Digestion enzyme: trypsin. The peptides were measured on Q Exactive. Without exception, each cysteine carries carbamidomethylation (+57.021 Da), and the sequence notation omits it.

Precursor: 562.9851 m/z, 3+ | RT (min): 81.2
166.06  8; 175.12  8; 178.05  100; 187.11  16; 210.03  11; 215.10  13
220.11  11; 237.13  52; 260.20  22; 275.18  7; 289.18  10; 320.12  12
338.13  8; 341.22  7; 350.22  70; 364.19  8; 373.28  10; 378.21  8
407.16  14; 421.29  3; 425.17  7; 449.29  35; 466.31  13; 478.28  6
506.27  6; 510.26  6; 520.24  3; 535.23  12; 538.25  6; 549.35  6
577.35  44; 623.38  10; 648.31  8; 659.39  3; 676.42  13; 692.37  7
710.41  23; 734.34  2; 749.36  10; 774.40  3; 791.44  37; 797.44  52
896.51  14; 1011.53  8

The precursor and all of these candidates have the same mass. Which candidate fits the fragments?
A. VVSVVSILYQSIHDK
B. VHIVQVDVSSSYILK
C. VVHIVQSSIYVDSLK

Option B. How many b and y ions does each candidate match? 1 for A, 15 for B and 5 for C.

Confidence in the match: confident
Peak labels:
- y2, 260.20
- y3, 373.28
- y5, 623.38
- y6, 710.41
- y7, 797.44
- y8, 896.51
- y9, 1011.53
- y9^2, 506.27
- b2, 237.13
- b3, 350.22
- b4, 449.29
- b5, 577.35
- b5^2, 289.18
- b6, 676.42
- b7, 791.44
- b6-NH3, 659.39
- a4, 421.29
- a5, 549.35
- internal VS, 187.11
- internal VD, 215.10
- internal SSY-H2O, 320.12
- internal SSY, 338.13
- internal IVQ, 341.22
- internal SYI, 364.19
- internal SSSY, 425.17
- internal HIVQ, 478.28